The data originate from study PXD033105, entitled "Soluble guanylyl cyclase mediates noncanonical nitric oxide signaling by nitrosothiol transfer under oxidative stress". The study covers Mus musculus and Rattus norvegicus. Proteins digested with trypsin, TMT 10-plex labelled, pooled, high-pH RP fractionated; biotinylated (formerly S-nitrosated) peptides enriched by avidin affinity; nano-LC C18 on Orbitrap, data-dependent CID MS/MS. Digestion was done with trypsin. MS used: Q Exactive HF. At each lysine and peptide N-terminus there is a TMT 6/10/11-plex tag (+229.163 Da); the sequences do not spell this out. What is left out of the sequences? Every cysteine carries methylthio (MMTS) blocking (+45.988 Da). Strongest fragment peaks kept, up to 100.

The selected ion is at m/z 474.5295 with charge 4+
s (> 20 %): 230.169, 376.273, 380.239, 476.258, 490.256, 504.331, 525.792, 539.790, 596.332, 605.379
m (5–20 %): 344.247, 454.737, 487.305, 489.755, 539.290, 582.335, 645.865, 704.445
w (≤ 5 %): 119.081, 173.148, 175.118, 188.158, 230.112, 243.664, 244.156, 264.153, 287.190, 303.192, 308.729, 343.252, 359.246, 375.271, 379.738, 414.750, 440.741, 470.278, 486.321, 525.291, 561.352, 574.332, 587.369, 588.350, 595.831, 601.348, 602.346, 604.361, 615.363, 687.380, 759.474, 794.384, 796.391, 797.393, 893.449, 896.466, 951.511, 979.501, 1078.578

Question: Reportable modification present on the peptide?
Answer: No.

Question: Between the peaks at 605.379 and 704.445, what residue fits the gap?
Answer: The difference is 99.066, which corresponds to valine (V), residue mass 99.068.

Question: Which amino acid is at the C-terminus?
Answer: It is lysine (K).

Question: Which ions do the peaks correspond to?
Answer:
y1 +K 376.273
y2 +Q 504.331
y3 +T 605.379
y3++ 303.192
y4 +V 704.445
b1 +G 287.190
b3 +KD 759.474
b3++ 380.239
b4++ +C 454.737
b5 +A 979.501
b5++ 490.256
b6 +V 1078.578
b6++ 539.790
b7++ +I 596.332
b8++ +V 645.865
y1-NH3 359.246
y2-H2O 486.321
y2-NH3 487.305
y2-NH3++ 244.156
y3-H2O 587.369
y3-NH3 588.350
b9-H2O++ 687.380
a5 951.511
internal TQ 230.112
tag ion 230.169

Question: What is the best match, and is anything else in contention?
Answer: GKDCAVIVTQK
Conf.: 99%

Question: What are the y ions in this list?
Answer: y1, y2, y3 and y4.

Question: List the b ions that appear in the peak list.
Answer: b1, b3, b4, b5, b6, b7 and b8.

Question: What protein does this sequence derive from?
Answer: Proteasome subunit alpha type-6 (Psma6, Q9QUM9, Mus musculus), residues 44 to 54; it is shared, with other genes numbering 1.

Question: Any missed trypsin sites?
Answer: 1 missed: after K2.